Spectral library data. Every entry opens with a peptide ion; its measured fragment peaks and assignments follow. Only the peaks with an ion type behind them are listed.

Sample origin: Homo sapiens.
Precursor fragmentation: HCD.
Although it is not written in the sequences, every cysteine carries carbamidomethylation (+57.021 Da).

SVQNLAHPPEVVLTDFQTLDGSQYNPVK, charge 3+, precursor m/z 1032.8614
101.072 | 0.24 imm. Q
110.072 | 0.11 imm. H
120.081 | 0.44 imm. F
129.103 | 0.12 y1-H2O
130.087 | 0.12 y1-NH3
136.076 | 0.09 imm. Y
147.113 | 0.40 y1
159.113 | 0.25 a2
169.134 | 0.22 internal-PV-CO
187.108 | 0.16 b2
197.129 | 0.23 internal-PV
212.103 | 0.17 internal-NP
213.159 | 0.09 internal-VL
215.138 | 0.14 internal-LT
217.082 | 0.11 internal-TD
243.109 | 0.10 internal-QN
246.181 | 0.10 y2
276.134 | 0.21 internal-FQ
312.156 | 0.12 internal-LTD-H2O
315.168 | 0.14 b3
330.167 | 0.14 internal-LTD
343.234 | 1.00 y3
423.225 | 0.10 internal-PPEV
429.207 | 0.09 b4
457.277 | 0.45 y4
492.207 | 0.11 internal-TDFQ
522.294 | 0.13 internal-PPEVV
537.272 | 0.18 b10²⁺
542.294 | 0.15 b5
578.292 | 0.10 b11-NH3²⁺
586.805 | 0.21 b11²⁺
620.341 | 0.22 y5
635.381 | 0.11 internal-PPEVVL
636.342 | 0.17 b12²⁺
722.396 | 0.18 a7
731.379 | 0.09 y6-NH3
748.404 | 0.12 y6
750.390 | 0.57 b7
835.437 | 0.16 y7
892.452 | 0.71 y8
1007.480 | 0.88 y9
1073.540 | 0.19 b10
1120.564 | 0.48 y10
1172.607 | 0.46 b11
1221.612 | 0.68 y11
1243.673 | 0.11 a12
1271.676 | 0.61 b12
1332.644 | 0.17 y12-NH3
1349.669 | 0.19 y12
1384.757 | 0.32 b13
1485.812 | 0.09 b14
1496.742 | 0.12 y13
1600.839 | 0.22 b15
1611.779 | 0.10 y14
1747.919 | 0.12 b16
Confidence: very high

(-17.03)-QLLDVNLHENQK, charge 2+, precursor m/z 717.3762
110.072 | 0.19 imm. H
129.103 | 0.29 y1-H2O
130.087 | 0.18 y1-NH3
147.113 | 0.15 y1
197.129 | 0.15 a2
201.124 | 0.08 internal-LD-CO
214.119 | 0.08 internal-VN
229.120 | 0.76 internal-LD
243.110 | 0.06 internal-NQ
249.100 | 0.05 internal-HE-H2O
251.152 | 0.07 internal-LH
257.162 | 0.08 y2-H2O
258.146 | 0.13 y2-NH3
267.111 | 0.15 internal-HE
275.173 | 0.06 y2
310.214 | 0.15 a3
329.146 | 0.13 internal-DVN
338.209 | 0.61 b3
365.196 | 0.06 internal-NLH
372.188 | 0.15 y3-NH3
389.216 | 0.47 y3
425.243 | 0.09 a4
442.232 | 0.09 internal-LDVN
453.237 | 1.00 b4
491.264 | 0.08 y8²⁺
494.241 | 0.08 internal-NLHE
500.248 | 0.28 y4-H2O
509.212 | 0.17 internal-HENQ
518.259 | 0.51 y4
524.309 | 0.08 a5
548.780 | 0.05 y9²⁺
552.305 | 0.23 b5
637.301 | 0.07 y5-H2O
638.294 | 0.18 y5-NH3
655.319 | 0.87 y5
666.355 | 0.06 b6
768.408 | 0.38 y6
779.434 | 0.17 b7
865.424 | 0.17 y7-NH3
882.444 | 0.42 y7
916.501 | 0.05 b8
981.522 | 0.08 y8
1079.517 | 0.05 y9-NH3
1096.548 | 0.09 y9
Confidence: very high

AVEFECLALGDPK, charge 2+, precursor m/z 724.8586
102.055 | 0.09 imm. E
120.081 | 0.34 imm. F
129.102 | 0.21 y1-H2O
130.086 | 0.07 y1-NH3
133.043 | 0.11 imm. C(cam)
143.118 | 0.81 a2
147.113 | 0.20 y1
171.113 | 0.68 b2
201.124 | 0.08 internal-VE-CO
226.156 | 0.09 y2-H2O
229.118 | 0.10 internal-VE
244.165 | 1.00 y2
249.125 | 0.10 internal-EF-CO
259.109 | 0.08 internal-EF-H2O
277.119 | 0.07 internal-EF
290.079 | 0.07 internal-EC
300.155 | 0.29 b3
416.214 | 0.19 y4
437.145 | 0.06 internal-FEC
474.198 | 0.06 internal-ECLA
529.298 | 0.10 y5
600.334 | 0.26 y6
873.445 | 0.24 y8
1149.549 | 0.19 y10
1278.597 | 0.10 y11
Confidence: very high

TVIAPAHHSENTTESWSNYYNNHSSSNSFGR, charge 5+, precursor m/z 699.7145
314.207 | 0.30 b3
379.206 | 0.12 y3
466.243 | 0.09 y4
489.722 | 0.18 y9²⁺
562.271 | 0.20 y5-H2O
580.292 | 0.17 y5
603.768 | 0.20 y11²⁺
620.810 | 0.11 b12-H2O²⁺
667.312 | 0.19 y6
671.827 | 0.09 b13-NH3²⁺
685.295 | 0.84 y12²⁺
735.849 | 0.20 b14-H2O²⁺
744.856 | 0.34 b14²⁺
754.348 | 0.36 y7
766.828 | 0.53 y13²⁺
779.366 | 0.30 b15-H2O²⁺
779.868 | 0.37 b15-NH3²⁺
788.373 | 0.45 b15²⁺
815.332 | 0.37 y14-NH3²⁺
823.853 | 0.49 y14²⁺
841.379 | 0.59 y8
858.859 | 0.54 y15-NH3²⁺
867.365 | 1.00 y15²⁺
978.444 | 0.36 y9
1092.483 | 0.19 y10
1206.528 | 0.20 y11
1207.523 | 0.20 y11+i
Confidence: very high

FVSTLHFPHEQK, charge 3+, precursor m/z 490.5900
110.072 | 0.19 imm. H
120.082 | 1.00 imm. F
129.103 | 0.16 y1-H2O
130.087 | 0.06 y1-NH3
147.113 | 0.09 y1
189.088 | 0.02 internal-ST
219.150 | 0.53 a2
235.120 | 0.09 internal-PH
247.145 | 0.07 b2
251.151 | 0.05 internal-LH
257.140 | 0.03 internal-HF-CO
257.164 | 0.04 y2-H2O
258.146 | 0.07 y2-NH3
267.109 | 0.02 internal-HE
275.173 | 0.04 y2
285.135 | 0.05 internal-HF
364.164 | 0.03 internal-PHE
386.204 | 0.07 y3-H2O
395.168 | 0.01 internal-HEQ
404.216 | 0.01 y3
439.232 | 0.07 internal-STLH
461.729 | 0.01 y7²⁺
492.220 | 0.02 internal-PHEQ
541.275 | 0.07 y4
620.320 | 0.02 y5-H2O
638.327 | 0.16 y5
785.403 | 0.06 y6
922.451 | 0.02 y7
Confidence: very high